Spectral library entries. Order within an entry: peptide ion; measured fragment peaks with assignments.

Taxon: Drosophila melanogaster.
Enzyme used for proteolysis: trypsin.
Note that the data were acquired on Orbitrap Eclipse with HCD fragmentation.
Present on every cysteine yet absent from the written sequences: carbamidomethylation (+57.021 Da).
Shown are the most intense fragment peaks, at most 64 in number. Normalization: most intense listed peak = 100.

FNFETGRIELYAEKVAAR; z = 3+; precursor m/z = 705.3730
- 175.119 <14> (y(1))
- 185.165 <24>
- 213.160 <14>
- 217.097 <23>
- 234.124 <12> (a(2))
- 240.134 <6>
- 245.092 <16> (b(2)-NH3)
- 262.119 <44> (b(2))
- 317.194 <12> (y(3))
- 372.723 <6> (y(7)++)
- 409.187 <6> (b(3))
- 416.262 <25> (y(4))
- 454.254 <8> (y(8)++)
- 544.357 <28> (y(5))
- 545.305 <7>
- 618.336 <5> (y(16)+++)
- 618.670 <7> (y(16)+++ isotope)
- 656.352 <7> (y(17)+++)
- 673.400 <27> (y(6))
- 699.699 <13> (precursor-NH3+++)
- 700.032 <19> (precursor-NH3+++ isotope)
- 738.420 <14> (y(13)++)
- 744.436 <37> (y(7))
- 780.433 <5> (y(14)-NH3++)
- 788.944 <45> (y(14)++)
- 805.422 <7>
- 833.420 <5>
- 844.460 <6> (y(15)-H2O++)
- 844.959 <9> (y(15)-NH3++)
- 853.465 <51> (y(15)++)
- 858.974 <10>
- 859.227 <8>
- 871.490 <7>
- 883.987 <8>
- 884.238 <17>
- 884.489 <21>
- 907.499 <23> (y(8))
- 912.509 <8>
- 912.760 <10>
- 918.492 <8> (y(16)-NH3++)
- 926.999 <100> (y(16)++)
- 936.772 <6>
- 937.023 <7>
- 946.509 <7>
- 946.772 <5>
- 947.022 <5>
- 950.778 <10>
- 951.028 <24>
- 951.279 <27>
- 975.519 <14>
- 975.781 <6>
- 979.534 <10>
- 979.784 <23>
- 980.035 <26>
- 984.021 <40> (y(17)++)
- 989.508 <8>
- 1020.583 <10> (y(9))
- 1077.501 <7> (b(9)-NH3)
- 1094.526 <16> (b(9))
- 1149.625 <5> (y(10))
- 1190.585 <6> (b(10)-NH3)
- 1207.611 <16> (b(10))
- 1370.674 <5> (b(11))
- 1570.753 <5> (b(13))
Match probability: 99%

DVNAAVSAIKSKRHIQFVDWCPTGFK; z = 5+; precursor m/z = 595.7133
- 158.093 <8> (int NA-CO)
- 159.092 <30> (imm. W)
- 169.097 <4>
- 171.113 <3> (int AV)
- 177.112 <4>
- 186.037 <3>
- 186.087 <10> (int NA)
- 187.087 <3>
- 187.108 <84> (a(2))
- 199.108 <3> (int PT)
- 215.103 <18> (b(2))
- 238.119 <3> (int PTG-H2O)
- 240.048 <6>
- 256.130 <4> (int PTG)
- 257.125 <7> (int NAA)
- 275.156 <12> (y(5)++)
- 294.182 <6> (y(2))
- 329.146 <12> (b(3))
- 351.203 <13> (y(3))
- 375.203 <11> (int QFV)
- 400.184 <7> (b(4))
- 403.198 <6> (int PTGF)
- 421.209 <3>
- 434.240 <3> (y(4)-H2O)
- 452.251 <14> (y(4))
- 462.235 <7>
- 471.220 <4> (b(5))
- 531.293 <12> (y(5)-H2O)
- 549.304 <100> (y(5))
- 634.982 <4>
- 640.985 <3>
- 680.338 <7>
- 688.419 <3>
- 698.415 <5>
- 709.334 <8> (y(6))
- 747.948 <3>
- 755.929 <8>
- 783.466 <3>
- 783.968 <4>
- 802.425 <3> (y(20)+++)
- 805.464 <11>
- 826.974 <3>
- 835.455 <4> (y(21)+++)
- 840.980 <14>
- 848.968 <3>
- 849.476 <4>
- 853.454 <4>
- 859.125 <4> (y(22)+++)
- 876.005 <5>
- 876.502 <13>
- 885.009 <3>
- 886.466 <3>
- 895.416 <4> (y(7))
- 898.502 <3>
- 899.004 <5>
- 925.009 <6> (b(17)-NH3++)
- 925.510 <7> (b(17)-NH3++ isotope)
- 933.521 <24> (b(17)++)
- 942.534 <5>
- 969.540 <3> (b(10))
- 1010.440 <5> (y(8))
- 1026.560 <6>
- 1034.508 <3>
- 1040.568 <14> (b(19)++)
Match probability: 99%

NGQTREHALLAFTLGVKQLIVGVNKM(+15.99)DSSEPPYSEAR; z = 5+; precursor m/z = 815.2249
- 159.091 <10>
- 173.128 <10>
- 181.615 <9>
- 226.118 <7>
- 228.134 <7>
- 246.156 <9> (y(2))
- 272.160 <8> (int TLG)
- 355.069 <8>
- 361.678 <11> (y(6)++)
- 398.197 <11>
- 410.203 <72> (y(7)++)
- 412.193 <23> (b(7)++)
- 433.715 <14>
- 447.712 <50> (b(8)++)
- 462.231 <9> (y(4))
- 482.260 <13>
- 490.258 <11>
- 500.272 <17>
- 504.254 <40> (b(9)++)
- 553.297 <8>
- 560.796 <30> (b(10)++)
- 595.345 <11>
- 596.315 <36> (b(11)++)
- 613.354 <11>
- 625.294 <11> (y(5))
- 655.692 <9> (b(18)+++)
- 666.382 <7>
- 669.849 <10> (b(12)++)
- 670.351 <11> (b(12)++ isotope)
- 684.390 <11>
- 711.367 <21> (b(13)-H2O++)
- 720.373 <14> (b(13)++)
- 722.346 <49> (y(6))
- 767.909 <9> (b(14)-H2O++)
- 805.424 <27> (b(15)++)
- 811.444 <8>
- 819.398 <100> (y(7))
- 841.458 <8>
- 854.958 <12> (b(16)++)
- 855.461 <16> (b(16)++ isotope)
- 891.901 <14> (y(16)++)
- 894.419 <7> (b(8))
- 906.801 <7>
- 919.007 <8> (b(17)++)
- 941.435 <17> (y(17)++)
- 948.440 <9> (y(8))
- 961.498 <8>
- 983.034 <11> (b(18)++)
- 983.539 <16> (b(18)++ isotope)
- 997.977 <12> (y(18)++)
- 1007.508 <9> (b(9))
- 1022.536 <8> (y(28)+++)
- 1035.474 <13> (y(9))
- 1037.550 <7>
- 1039.575 <18> (b(19)++)
- 1040.079 <25> (b(19)++ isotope)
- 1054.525 <8> (y(19)++)
- 1063.475 <7>
- 1096.120 <14> (b(20)++)
- 1122.504 <13> (y(10))
- 1123.590 <16>
- 1145.652 <8> (b(21)++)
- 1237.529 <10> (y(11))
- 1338.691 <7> (b(12))
Match probability: 99%

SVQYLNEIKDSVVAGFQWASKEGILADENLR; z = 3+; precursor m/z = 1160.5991
- 159.092 <19> (imm. W)
- 159.113 <38> (a(2))
- 175.119 <19> (y(1))
- 187.107 <33> (b(2))
- 216.134 <12> (int SK)
- 228.134 <12> (int VQ)
- 244.092 <12> (int NE)
- 264.135 <13> (int QY-CO)
- 292.130 <15> (int QY)
- 315.166 <98> (b(3))
- 357.177 <17> (int LNE)
- 402.245 <15> (y(3))
- 405.214 <11> (int QYL)
- 478.230 <41> (b(4))
- 520.240 <11> (int YLNE)
- 529.298 <10>
- 531.289 <64> (y(4))
- 573.301 <11> (b(5)-H2O)
- 591.313 <12> (b(5))
- 629.341 <11> (y(11)++)
- 646.314 <20> (y(5))
- 672.859 <12> (y(12)++)
- 708.878 <11>
- 717.352 <41> (y(6))
- 801.412 <10> (y(14)++)
- 802.416 <14> (b(15)++)
- 817.377 <10> (b(7)-NH3)
- 830.434 <60> (y(7))
- 834.397 <26> (b(7))
- 885.469 <13>
- 943.516 <15> (y(8))
- 947.480 <19> (b(8))
- 967.493 <14> (y(17)++)
- 1000.539 <100> (y(9))
- 1003.006 <23> (y(18)++)
- 1052.542 <17> (y(19)++)
- 1111.573 <14> (y(10)-H2O)
- 1129.583 <95> (y(10))
- 1139.591 <13>
- 1145.590 <16> (y(21)++)
- 1155.259 <16>
- 1190.599 <18> (b(10))
- 1203.114 <12> (y(22)++)
- 1203.607 <33>
- 1257.676 <37> (y(11))
- 1267.153 <36> (y(23)++)
- 1277.638 <11> (b(11))
- 1323.691 <16> (y(24)++)
- 1324.196 <30> (y(24)++ isotope)
- 1344.707 <84> (y(12))
- 1376.697 <17> (b(12))
- 1388.719 <21>
- 1415.746 <75> (y(13))
- 1437.726 <17>
- 1445.240 <19> (y(26)++)
- 1475.756 <21> (b(13))
- 1476.780 <12>
- 1583.808 <20> (y(14)-H2O)
- 1601.820 <41> (y(14))
- 1730.886 <20>
- 1876.960 <10> (y(16))
- 1877.940 <10>
- 1879.962 <15>
- 1933.980 <19> (y(17))
Match probability: 99%